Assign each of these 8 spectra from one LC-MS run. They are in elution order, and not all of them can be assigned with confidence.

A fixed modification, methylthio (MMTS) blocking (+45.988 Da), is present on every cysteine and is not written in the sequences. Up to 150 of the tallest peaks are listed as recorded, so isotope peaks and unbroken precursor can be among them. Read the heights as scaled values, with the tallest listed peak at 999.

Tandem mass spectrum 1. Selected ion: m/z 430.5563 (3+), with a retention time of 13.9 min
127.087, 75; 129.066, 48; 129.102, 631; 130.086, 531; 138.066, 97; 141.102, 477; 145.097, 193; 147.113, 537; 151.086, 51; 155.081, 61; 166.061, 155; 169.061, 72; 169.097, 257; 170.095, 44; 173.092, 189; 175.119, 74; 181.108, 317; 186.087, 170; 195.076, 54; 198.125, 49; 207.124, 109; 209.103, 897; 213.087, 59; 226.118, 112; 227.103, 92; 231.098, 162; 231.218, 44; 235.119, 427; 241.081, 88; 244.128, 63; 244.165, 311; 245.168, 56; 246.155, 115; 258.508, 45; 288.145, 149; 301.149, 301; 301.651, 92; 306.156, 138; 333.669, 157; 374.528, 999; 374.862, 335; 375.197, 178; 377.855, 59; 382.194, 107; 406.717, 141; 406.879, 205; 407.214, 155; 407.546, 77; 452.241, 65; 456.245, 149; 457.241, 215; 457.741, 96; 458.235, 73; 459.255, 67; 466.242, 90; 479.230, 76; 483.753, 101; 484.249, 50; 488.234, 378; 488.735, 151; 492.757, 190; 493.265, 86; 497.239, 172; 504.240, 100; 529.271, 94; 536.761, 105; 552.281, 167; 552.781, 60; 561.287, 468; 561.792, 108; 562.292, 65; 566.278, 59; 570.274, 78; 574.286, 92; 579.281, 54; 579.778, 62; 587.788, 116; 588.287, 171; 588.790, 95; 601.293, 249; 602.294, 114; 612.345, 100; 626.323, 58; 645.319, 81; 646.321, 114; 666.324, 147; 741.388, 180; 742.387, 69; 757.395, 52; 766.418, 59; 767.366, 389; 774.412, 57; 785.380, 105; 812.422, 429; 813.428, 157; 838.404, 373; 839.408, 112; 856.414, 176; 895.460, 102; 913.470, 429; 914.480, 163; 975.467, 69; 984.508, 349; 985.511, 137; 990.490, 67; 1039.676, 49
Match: APHATAERPPDK
Certainty: 99%
Other contenders: none found
Modifications: none
Mass error: -4.1 ppm
Species: Marchantia polymorpha
Ion assignments: 129.102 y1-H2O; 130.086 y1-NH3; 141.102 a2; 147.113 y1; 151.086 b2-H2O; 169.097 b2; 244.128 y2-H2O; 288.145 b3-H2O; 306.156 b3; 374.528 y10+++; 374.862 y10+++ M+1; 375.197 y10+++ M+2; 406.717 y7++; 406.879 y11+++; 407.214 y11+++ M+1; 407.546 y11+++ M+2; 456.245 y4; 457.241 y8++; 457.741 y8++ M+1; 458.235 internal TAER; 466.242 b9++; 483.753 y9-H2O++; 484.249 y9-NH3++; 492.757 y9++; 552.281 y10-H2O++; 552.781 y10-H2O++ M+1; 561.287 y10++; 561.792 y10++ M+1; 562.292 y10++ M+2; 612.345 y5; 741.388 y6; 742.387 y6 M+1; 812.422 y7; 813.428 y7 M+1; 895.460 y8-H2O; 913.470 y8; 914.480 y8 M+1; 984.508 y9; 985.511 y9 M+1

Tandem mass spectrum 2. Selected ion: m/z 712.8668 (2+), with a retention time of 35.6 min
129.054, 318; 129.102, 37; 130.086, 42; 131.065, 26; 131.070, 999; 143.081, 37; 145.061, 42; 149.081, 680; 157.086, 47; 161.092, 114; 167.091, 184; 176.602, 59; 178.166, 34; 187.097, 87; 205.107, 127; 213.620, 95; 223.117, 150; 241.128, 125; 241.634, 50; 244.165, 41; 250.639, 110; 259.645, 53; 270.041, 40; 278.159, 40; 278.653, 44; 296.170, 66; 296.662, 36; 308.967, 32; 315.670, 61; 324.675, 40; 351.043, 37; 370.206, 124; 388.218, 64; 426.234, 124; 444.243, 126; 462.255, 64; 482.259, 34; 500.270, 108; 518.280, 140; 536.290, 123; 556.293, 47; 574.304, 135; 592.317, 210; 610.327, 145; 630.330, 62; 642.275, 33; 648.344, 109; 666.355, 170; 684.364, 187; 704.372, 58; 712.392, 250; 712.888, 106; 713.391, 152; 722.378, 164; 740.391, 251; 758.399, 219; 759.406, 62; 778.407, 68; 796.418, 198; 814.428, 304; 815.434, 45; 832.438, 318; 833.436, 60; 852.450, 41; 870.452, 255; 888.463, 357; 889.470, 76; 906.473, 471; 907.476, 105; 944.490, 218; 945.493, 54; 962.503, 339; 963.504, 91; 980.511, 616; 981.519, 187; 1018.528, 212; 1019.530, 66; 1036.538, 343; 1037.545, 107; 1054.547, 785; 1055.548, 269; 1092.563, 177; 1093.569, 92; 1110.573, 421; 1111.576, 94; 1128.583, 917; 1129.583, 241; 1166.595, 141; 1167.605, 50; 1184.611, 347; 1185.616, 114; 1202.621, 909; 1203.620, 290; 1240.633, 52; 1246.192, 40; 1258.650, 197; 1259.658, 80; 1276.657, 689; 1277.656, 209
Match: unassigned

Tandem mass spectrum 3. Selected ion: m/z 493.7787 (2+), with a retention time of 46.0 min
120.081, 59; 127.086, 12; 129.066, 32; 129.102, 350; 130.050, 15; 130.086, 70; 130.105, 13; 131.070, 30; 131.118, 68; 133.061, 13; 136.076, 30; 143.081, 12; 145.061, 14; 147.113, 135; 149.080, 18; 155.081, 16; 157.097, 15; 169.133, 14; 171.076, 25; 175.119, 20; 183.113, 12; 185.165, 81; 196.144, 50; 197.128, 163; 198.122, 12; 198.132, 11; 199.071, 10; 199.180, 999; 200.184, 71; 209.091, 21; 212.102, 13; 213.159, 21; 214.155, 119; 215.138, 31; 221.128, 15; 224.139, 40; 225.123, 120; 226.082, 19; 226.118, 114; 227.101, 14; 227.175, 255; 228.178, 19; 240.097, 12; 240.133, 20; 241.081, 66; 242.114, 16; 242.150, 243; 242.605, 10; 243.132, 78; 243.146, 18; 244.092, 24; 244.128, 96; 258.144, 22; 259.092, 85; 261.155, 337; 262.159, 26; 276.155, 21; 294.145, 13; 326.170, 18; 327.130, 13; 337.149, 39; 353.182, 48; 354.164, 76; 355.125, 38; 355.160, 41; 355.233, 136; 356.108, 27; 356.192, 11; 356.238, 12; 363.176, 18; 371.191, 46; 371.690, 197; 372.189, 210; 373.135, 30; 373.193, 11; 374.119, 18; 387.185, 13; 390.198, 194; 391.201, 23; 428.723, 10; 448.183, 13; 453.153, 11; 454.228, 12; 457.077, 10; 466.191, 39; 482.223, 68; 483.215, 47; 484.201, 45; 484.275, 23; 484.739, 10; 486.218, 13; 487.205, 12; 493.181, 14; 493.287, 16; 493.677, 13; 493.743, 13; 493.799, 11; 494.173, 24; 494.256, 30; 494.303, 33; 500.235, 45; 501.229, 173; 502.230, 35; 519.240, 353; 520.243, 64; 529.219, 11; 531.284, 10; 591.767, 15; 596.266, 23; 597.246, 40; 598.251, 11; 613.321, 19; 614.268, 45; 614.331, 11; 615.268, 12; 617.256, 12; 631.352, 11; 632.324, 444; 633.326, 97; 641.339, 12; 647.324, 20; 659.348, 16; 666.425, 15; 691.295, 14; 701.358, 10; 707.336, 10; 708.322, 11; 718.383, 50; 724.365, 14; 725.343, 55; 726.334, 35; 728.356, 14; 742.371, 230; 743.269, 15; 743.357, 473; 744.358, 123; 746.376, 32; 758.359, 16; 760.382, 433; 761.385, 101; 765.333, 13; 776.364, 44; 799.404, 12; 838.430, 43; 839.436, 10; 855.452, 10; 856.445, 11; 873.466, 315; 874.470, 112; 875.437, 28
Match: ILQIEENK
Certainty: 99%
Other contenders: none found
Modifications: none
Mass error: -1.6 ppm
Species: Marchantia polymorpha
Ion assignments: 129.102 y1-H2O; 130.086 y1-NH3; 130.105 y1-H2O M+1; 147.113 y1; 199.180 a2; 200.184 a2 M+1; 214.155 internal LQ-CO; 215.138 internal IE-CO; 225.123 internal IE-H2O; 226.082 internal EN-H2O; 227.175 b2; 228.178 b2 M+1; 241.081 internal EE-H2O; 242.150 internal LQ; 243.132 internal IE; 243.146 y2-H2O; 244.092 internal EN; 244.128 y2-NH3; 259.092 internal EE; 261.155 y2; 262.159 y2 M+1; 353.182 internal QIE-H2O; 355.125 internal EEN-H2O; 355.233 b3; 356.238 b3 M+1; 371.191 internal QIE; 371.690 y6-H2O++; 372.189 y3-H2O; 373.135 internal EEN; 373.193 y3-H2O M+1; 390.198 y3; 391.201 y3 M+1; 428.723 y7-NH3++; 484.275 internal LQIE; 486.218 internal IEEN; 500.235 internal QIEE; 501.229 y4-H2O; 502.230 y4-H2O M+1; 519.240 y4; 520.243 y4 M+1; 632.324 y5; 633.326 y5 M+1; 742.371 y6-H2O; 743.357 y6-NH3; 744.358 y6-NH3 M+1; 760.382 y6; 761.385 y6 M+1; 855.452 y7-H2O; 856.445 y7-NH3; 873.466 y7; 874.470 y7 M+1

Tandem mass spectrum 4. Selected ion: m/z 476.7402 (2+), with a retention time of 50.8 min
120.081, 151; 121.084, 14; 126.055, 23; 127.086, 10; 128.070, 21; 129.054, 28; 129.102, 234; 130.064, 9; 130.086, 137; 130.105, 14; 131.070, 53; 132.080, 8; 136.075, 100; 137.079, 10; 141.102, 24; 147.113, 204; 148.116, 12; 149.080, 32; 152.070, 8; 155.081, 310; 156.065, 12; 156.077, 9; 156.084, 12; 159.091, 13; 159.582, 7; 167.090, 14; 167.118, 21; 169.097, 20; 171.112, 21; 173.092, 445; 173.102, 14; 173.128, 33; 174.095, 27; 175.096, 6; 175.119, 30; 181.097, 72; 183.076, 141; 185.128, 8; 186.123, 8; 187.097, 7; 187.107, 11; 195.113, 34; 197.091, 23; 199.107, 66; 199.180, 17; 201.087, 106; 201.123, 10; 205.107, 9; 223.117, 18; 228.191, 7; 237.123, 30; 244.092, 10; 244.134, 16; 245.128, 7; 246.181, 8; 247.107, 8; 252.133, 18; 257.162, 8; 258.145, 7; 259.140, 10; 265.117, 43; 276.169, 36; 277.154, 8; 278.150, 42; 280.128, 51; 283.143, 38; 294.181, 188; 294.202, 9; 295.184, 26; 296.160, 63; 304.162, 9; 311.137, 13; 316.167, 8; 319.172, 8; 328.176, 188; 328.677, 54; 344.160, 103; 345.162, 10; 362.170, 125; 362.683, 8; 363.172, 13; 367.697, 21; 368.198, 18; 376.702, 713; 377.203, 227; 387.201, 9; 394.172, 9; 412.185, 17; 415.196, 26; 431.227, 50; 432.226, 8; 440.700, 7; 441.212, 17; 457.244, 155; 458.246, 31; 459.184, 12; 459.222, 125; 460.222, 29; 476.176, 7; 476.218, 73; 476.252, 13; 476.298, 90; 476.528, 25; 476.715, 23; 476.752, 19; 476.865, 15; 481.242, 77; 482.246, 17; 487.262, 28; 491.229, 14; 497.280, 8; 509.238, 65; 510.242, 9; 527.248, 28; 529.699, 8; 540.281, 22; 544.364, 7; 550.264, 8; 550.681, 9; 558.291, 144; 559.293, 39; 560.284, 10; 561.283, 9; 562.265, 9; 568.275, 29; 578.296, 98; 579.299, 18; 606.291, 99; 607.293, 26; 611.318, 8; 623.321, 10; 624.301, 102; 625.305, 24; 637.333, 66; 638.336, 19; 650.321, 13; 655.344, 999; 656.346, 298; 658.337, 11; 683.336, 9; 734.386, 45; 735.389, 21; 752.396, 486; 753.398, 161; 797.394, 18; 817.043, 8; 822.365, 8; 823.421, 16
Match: EAPPTYFK
Certainty: 99%
Other contenders: none found
Modifications: none
Mass error: -4.5 ppm
Ion assignments: 120.081 imm(F); 121.084 imm(F) M+1; 129.102 y1-H2O; 130.086 y1-NH3; 130.105 y1-H2O M+1; 136.075 imm(Y); 137.079 imm(Y) M+1; 141.102 internal AP-CO; 147.113 y1; 148.116 y1 M+1; 167.118 internal PP-CO; 169.097 internal AP; 171.112 internal PT-CO; 173.092 a2; 174.095 a2 M+1; 181.097 internal PT-H2O; 183.076 b2-H2O; 195.113 internal PP; 199.107 internal PT; 201.087 b2; 237.123 internal TY-CO; 247.107 internal TY-H2O; 265.117 internal TY; 276.169 y2-H2O; 277.154 y2-NH3; 278.150 internal PPT-H2O; 280.128 b3-H2O; 283.143 internal YF-CO; 294.181 y2; 295.184 y2 M+1; 296.160 internal PPT; 311.137 internal YF; 319.172 y5-H2O++; 328.176 y5++; 328.677 y5++ M+1; 344.160 internal PTY-H2O; 345.162 internal PTY-H2O M+1; 362.170 internal PTY; 363.172 internal PTY M+1; 367.697 y6-H2O++; 368.198 y6-H2O++ M+1; 376.702 y6++; 377.203 y6++ M+1; 394.172 internal TYF-H2O; 412.185 internal TYF; 457.244 y3; 458.246 y3 M+1; 459.222 internal PPTY; 460.222 internal PPTY M+1; 509.238 internal PTYF; 510.242 internal PTYF M+1; 540.281 y4-H2O; 558.291 y4; 559.293 y4 M+1; 606.291 internal PPTYF; 607.293 internal PPTYF M+1; 637.333 y5-H2O; 638.336 y5-H2O M+1; 655.344 y5; 656.346 y5 M+1; 734.386 y6-H2O; 735.389 y6-H2O M+1; 752.396 y6; 753.398 y6 M+1

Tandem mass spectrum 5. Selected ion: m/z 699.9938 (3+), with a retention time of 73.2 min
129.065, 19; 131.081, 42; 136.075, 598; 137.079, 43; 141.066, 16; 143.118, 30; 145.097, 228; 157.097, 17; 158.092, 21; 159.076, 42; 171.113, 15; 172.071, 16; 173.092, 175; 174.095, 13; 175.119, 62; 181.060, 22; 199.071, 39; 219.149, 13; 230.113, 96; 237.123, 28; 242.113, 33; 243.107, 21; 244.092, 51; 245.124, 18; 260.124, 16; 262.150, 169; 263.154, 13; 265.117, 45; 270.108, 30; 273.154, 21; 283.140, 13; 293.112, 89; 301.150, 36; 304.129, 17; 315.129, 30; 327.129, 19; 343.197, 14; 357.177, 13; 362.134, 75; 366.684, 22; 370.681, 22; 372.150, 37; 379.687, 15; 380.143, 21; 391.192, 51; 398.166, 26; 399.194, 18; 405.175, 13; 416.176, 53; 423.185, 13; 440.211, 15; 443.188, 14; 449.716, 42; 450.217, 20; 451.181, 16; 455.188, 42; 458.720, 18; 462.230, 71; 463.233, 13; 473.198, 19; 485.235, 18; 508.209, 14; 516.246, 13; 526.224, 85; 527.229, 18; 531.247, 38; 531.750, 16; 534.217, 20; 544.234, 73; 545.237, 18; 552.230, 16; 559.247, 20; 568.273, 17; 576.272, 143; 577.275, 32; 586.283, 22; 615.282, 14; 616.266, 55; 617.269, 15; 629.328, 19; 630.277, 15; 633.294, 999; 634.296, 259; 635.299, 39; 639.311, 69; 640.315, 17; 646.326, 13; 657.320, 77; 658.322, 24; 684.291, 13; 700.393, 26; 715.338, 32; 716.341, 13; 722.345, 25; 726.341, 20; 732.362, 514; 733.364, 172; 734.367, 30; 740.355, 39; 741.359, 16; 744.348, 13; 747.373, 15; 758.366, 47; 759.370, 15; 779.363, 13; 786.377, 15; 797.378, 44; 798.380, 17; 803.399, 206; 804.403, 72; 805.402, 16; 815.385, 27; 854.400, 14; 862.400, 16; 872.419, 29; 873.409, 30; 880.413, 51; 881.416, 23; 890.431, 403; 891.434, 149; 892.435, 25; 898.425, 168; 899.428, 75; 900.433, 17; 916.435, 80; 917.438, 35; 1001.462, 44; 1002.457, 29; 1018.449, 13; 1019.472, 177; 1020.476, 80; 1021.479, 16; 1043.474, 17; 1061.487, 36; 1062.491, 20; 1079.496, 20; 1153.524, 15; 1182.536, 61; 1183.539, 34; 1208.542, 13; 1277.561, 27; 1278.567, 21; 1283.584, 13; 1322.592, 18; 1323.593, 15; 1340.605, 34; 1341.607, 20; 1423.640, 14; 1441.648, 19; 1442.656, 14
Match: unidentified

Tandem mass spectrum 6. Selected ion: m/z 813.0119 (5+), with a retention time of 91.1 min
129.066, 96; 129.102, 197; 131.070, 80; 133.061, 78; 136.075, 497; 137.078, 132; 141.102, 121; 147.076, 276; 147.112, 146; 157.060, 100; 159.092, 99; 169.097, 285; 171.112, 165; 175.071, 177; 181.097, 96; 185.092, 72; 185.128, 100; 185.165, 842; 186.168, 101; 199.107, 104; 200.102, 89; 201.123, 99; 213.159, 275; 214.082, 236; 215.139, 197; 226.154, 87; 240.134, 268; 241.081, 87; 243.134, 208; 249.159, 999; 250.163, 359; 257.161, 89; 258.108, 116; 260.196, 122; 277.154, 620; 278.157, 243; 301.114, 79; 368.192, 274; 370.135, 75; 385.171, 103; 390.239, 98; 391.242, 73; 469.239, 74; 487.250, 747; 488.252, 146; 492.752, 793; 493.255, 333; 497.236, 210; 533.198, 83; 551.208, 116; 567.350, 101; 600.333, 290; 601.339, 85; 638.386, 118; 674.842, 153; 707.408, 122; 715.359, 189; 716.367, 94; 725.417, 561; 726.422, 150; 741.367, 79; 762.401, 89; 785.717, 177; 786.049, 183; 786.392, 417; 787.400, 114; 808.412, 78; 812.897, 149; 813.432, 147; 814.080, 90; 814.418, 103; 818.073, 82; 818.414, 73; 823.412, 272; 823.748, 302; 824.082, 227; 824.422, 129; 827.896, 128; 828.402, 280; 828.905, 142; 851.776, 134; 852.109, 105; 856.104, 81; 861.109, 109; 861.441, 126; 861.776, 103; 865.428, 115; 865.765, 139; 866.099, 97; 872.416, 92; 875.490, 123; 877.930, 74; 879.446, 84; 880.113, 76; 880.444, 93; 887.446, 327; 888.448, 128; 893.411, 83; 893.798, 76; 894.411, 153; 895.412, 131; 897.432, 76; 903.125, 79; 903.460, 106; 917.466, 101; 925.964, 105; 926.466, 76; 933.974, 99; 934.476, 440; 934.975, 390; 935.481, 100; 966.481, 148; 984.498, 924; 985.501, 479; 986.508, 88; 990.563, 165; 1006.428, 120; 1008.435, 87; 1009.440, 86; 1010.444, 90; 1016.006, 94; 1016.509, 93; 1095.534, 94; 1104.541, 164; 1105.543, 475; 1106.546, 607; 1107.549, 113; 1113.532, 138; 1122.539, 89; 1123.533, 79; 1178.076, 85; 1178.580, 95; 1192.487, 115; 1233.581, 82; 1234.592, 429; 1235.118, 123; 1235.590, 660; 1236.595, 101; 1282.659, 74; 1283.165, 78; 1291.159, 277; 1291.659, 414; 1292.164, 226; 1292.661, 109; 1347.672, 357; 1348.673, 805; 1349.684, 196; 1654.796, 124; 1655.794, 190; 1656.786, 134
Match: KPEVIASPPAPAEQHDEKDTVDILPAAQEPTADLPQDK
Certainty: 90%
Other contenders: none found
Modifications: none
Mass error: -1.1 ppm
Species: Marchantia polymorpha
Ion assignments: 129.102 y1-H2O; 147.112 y1; 169.097 b3-H2O++; 226.154 b2; 240.134 internal APA; 368.192 internal PAAQ; 385.171 internal PTAD; 469.239 y4-H2O; 487.250 y4; 488.252 y4 M+1; 492.752 y9++; 493.255 y9++ M+1; 497.236 internal PAAQE; 567.350 b5; 600.333 y5; 601.339 y5 M+1; 638.386 b6; 707.408 b7-H2O; 715.359 y6; 716.367 y6 M+1; 725.417 b7; 726.422 b7 M+1; 785.717 b22+++; 786.049 b22+++ M+1; 786.392 y7; 787.400 y7 M+1; 823.412 b23+++; 823.748 b23+++ M+1; 824.082 b23+++ M+2; 824.422 b23+++ M+3; 861.109 b24+++; 861.441 b24+++ M+1; 861.776 b24+++ M+2; 887.446 y8; 888.448 y8 M+1; 966.481 y9-H2O; 984.498 y9; 985.501 y9 M+1; 986.508 y9 M+2; 990.563 b10; 1016.006 prec++++; 1095.534 y10-H2O; 1113.532 y10; 1178.076 b22++; 1178.580 b22++ M+1; 1291.159 b24++; 1291.659 b24++ M+1; 1292.164 b24++ M+2; 1292.661 b24++ M+3

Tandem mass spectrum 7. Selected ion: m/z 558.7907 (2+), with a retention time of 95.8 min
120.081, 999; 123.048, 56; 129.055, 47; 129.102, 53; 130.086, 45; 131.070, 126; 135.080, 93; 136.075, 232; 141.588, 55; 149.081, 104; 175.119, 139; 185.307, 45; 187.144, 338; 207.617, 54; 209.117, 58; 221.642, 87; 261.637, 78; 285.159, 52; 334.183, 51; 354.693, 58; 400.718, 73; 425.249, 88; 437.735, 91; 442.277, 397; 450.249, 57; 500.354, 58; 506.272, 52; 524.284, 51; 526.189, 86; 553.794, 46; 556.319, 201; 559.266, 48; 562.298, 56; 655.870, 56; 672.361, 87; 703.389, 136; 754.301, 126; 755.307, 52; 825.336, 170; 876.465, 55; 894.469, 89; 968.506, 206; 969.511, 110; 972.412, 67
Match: no confident match
Part of the spectrum fits: GSEHDLDAFFNPGLR, 3+, precursor 558.93. Ions: 175.119 y1; 442.277 y4; 526.189 b5; 556.319 y5; 703.389 y6; 754.301 b7; 825.336 b8; 972.412 b9

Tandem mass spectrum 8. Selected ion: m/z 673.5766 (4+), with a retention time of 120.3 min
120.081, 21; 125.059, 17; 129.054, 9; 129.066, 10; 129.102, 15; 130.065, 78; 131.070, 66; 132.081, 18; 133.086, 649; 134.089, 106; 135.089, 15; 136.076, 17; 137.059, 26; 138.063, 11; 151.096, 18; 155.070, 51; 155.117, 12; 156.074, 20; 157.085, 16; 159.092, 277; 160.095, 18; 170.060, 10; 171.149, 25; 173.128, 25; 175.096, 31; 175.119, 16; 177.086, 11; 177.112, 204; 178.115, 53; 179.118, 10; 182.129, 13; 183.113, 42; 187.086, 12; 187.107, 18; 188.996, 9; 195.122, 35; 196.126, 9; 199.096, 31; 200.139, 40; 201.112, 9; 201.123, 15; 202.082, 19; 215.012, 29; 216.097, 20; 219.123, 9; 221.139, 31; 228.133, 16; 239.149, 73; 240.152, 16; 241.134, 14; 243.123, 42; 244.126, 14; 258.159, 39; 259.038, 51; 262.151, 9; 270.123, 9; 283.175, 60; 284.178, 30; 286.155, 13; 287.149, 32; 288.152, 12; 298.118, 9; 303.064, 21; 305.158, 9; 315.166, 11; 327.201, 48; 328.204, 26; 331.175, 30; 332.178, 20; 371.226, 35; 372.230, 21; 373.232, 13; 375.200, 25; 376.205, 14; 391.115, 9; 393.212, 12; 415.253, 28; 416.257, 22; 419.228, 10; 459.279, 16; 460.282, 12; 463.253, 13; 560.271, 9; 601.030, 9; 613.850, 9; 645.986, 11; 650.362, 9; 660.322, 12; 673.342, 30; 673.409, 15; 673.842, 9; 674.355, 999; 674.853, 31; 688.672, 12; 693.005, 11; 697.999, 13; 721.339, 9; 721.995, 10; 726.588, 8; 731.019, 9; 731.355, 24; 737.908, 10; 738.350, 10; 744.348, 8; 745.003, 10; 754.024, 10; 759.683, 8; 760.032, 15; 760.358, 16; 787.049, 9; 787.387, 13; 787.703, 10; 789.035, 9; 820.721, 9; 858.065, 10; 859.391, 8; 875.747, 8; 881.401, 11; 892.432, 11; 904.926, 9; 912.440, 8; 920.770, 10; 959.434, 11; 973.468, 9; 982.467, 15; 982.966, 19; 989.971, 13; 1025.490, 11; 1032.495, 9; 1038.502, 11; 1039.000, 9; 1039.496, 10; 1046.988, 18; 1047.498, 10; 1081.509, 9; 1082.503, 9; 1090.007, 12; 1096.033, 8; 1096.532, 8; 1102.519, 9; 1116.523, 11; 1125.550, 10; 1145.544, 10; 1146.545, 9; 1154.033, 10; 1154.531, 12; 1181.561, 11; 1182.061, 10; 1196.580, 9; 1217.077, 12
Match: not identified

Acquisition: Taxon: Marchantia polymorpha. The digest was prepared with trypsin. Fragmentation: HCD; instrument: Orbitrap Exploris 480.